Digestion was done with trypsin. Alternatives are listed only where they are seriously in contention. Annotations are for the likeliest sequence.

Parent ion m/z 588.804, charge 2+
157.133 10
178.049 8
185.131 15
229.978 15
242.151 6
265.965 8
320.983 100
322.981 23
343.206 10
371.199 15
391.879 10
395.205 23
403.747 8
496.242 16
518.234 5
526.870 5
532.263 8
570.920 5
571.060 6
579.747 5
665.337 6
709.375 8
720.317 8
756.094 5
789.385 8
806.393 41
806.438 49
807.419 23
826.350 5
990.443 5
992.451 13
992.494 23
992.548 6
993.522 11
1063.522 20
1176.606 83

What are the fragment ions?
* 157.133 = a2
* 185.131 = b2
* 242.151 = b3
* 371.199 = b4
* 395.205 = y3
* 496.242 = y4
* 532.263 = y10^2
* 709.375 = y6
* 789.385 = y7-NH3
* 992.494 = y9
* 1063.522 = y10
* 1176.606 = precursor

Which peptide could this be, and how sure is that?
- IAGEPNVTYGR (99%)